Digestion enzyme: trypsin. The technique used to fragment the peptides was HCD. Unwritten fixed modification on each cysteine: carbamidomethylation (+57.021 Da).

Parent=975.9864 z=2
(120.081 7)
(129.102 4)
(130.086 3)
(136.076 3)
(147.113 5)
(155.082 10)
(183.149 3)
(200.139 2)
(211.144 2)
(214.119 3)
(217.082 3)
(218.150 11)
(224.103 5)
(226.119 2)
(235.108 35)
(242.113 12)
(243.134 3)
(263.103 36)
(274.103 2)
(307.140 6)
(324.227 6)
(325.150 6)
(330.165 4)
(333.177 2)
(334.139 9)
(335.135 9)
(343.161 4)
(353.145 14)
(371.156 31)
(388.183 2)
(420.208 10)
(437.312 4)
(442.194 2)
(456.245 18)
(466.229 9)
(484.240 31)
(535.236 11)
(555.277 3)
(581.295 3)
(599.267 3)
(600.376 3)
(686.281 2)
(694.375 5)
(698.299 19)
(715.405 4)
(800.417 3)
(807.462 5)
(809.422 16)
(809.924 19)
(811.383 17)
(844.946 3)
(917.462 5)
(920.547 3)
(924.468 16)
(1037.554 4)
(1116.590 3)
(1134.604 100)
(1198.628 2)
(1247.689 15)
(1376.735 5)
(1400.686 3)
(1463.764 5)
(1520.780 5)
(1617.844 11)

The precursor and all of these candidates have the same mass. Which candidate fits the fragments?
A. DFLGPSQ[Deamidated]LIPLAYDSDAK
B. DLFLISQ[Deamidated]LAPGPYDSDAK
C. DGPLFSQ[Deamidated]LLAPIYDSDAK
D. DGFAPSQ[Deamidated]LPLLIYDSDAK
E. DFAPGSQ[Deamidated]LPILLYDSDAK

Choice E, DFAPGSQ[Deamidated]LPILLYDSDAK.

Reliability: 99%
Ions assigned: 147.11: y1, 218.15: y2, 333.18: y3, 420.21: y4, 535.24: y5, 698.30: y6, 811.38: y7, 924.47: y8, 1037.55: y9, 1134.60: y10, 1247.69: y11, 1376.74: y12, 1463.76: y13, 1520.78: y14, 1617.84: y15, 809.42: y15++, 844.95: y16++, 263.10: b2, 334.14: b3, 129.10: y1-H2O, 130.09: y1-NH3, 200.14: y2-H2O, 1116.59: y10-H2O, 800.42: y15-H2O++, 686.28: b7-H2O, 235.11: a2, 155.08: internal-PG, 183.15: internal-LP-CO, 211.14: internal-LP, 217.08: internal-SQ[Deamidated], 224.10: internal-PGS-H2O, 226.12: internal-APG, 242.11: internal-PGS, 243.13: internal-Q[Deamidated]L, 274.10: internal-GSQ[Deamidated], 324.23: internal-LPI, 330.17: internal-SQ[Deamidated]L, 371.16: internal-PGSQ[Deamidated], 437.31: internal-LPIL, 484.24: internal-PGSQ[Deamidated]L, 581.30: internal-PGSQ[Deamidated]LP, 600.38: internal-PILLY, 715.41: internal-PILLYD, 120.08: imm F, 136.08: imm Y, 809.92: y15++ 13C